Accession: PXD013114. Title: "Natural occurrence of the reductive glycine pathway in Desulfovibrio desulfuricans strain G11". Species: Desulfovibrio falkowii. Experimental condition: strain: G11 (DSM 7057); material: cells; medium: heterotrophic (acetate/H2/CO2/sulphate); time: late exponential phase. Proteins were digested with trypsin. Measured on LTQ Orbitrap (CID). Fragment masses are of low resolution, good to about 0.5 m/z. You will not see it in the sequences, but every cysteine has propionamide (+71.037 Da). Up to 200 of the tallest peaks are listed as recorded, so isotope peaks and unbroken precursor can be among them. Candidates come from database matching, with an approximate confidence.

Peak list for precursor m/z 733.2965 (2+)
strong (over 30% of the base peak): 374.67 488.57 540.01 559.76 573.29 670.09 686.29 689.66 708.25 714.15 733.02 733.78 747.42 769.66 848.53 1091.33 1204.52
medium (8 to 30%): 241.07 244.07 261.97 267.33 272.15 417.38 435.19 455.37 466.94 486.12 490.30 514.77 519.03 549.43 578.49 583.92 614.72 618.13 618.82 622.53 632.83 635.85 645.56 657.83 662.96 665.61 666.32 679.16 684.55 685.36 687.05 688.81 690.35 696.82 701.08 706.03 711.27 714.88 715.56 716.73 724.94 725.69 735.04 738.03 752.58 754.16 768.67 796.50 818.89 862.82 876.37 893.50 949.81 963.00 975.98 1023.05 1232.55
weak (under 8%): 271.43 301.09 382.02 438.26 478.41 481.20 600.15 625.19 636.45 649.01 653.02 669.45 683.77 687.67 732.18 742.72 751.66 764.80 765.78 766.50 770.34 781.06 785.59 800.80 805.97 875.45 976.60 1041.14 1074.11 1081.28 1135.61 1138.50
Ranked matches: {"FNLDQTCGGCEH": "98%"}
Molecular formula: C59H88N18O22S2
Calculated monoisotopic mass: 1464.5762 Da
Precursor mass error: +1.5 ppm
Intensity explained: 23%
Backbone bonds with an ion: 6 of 11
Species: Desulfovibrio falkowii
Neutral mass: 1464.578 Da
Residues the ladder does not order: F1-N2, G8-H12
Identified fragments:
- b(2)-H2O, 244.07
- y(8)++, 488.57
- b(4), 490.30
- y(5), 573.29
- y(6), 747.42
- y(7), 848.53
- b(7)-H2O, 875.45
- b(7)-NH3, 876.37
- b(7), 893.50
- y(8), 976.60
- y(9), 1091.33
- y(10), 1204.52